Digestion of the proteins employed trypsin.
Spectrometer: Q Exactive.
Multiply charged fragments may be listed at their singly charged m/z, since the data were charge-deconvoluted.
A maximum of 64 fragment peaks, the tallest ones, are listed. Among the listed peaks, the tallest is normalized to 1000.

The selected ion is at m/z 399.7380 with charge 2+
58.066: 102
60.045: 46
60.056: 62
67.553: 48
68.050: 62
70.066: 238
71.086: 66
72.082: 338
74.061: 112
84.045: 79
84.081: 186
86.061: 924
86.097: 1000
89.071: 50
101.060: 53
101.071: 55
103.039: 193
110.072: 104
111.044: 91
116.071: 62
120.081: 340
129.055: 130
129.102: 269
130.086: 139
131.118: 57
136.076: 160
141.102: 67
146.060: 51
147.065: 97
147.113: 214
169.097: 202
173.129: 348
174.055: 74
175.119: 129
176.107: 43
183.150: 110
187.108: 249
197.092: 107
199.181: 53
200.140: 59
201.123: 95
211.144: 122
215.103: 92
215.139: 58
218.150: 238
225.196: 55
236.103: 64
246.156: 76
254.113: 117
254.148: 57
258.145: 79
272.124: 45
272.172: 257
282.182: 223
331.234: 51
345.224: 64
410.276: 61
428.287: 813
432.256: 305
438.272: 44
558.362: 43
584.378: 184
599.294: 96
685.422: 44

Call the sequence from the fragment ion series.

Since the precursor at m/z 399.7380 has charge 2+, its neutral mass is 797.461 Da.

y series, read from the C-terminus, beginning at water plus a proton (19.018):
y1 147.113: +128.095 = K
y2 218.150: +71.037 = A
y3 331.234: +113.084 = L/I
y4 428.287: +97.053 = P
y(n) 584.378: +156.091 = maybe R, or G + V; order not shown
y(n) 685.422: +101.044 = T
Spacing between the final y ion and MH+: 113.05 = A with the terminal +42.01

b ladder (N-terminus first), start = proton (1.007):
b2 215.103: +214.096 = maybe D + V; order not shown
b3 272.124: +57.021 = G

Between the cleavages of b 272.124 and y 428.287, by the precursor mass: 99.06 = V

Match: (ac)-ATGVPLAK, calculated mass 797.465 Da. Telling L from I takes more than these masses.

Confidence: probable
Explained peaks:
147.11  y1
218.15  y2
331.23  y3
428.29  y4
584.38  y6
685.42  y7
215.10  b2
272.12  b3
129.10  y1-H2O
130.09  y1-NH3
200.14  y2-H2O
201.12  y2-NH3
410.28  y4-H2O
197.09  b2-H2O
254.11  b3-H2O
86.06  a1
187.11  a2
183.15  PL-CO internal
211.14  PL internal
254.15  GVP internal
258.15  TGV internal
282.18  PLA internal
70.07  imm. P
72.08  imm. V
74.06  imm. T
84.08  imm. K-NH3
86.10  imm. L/I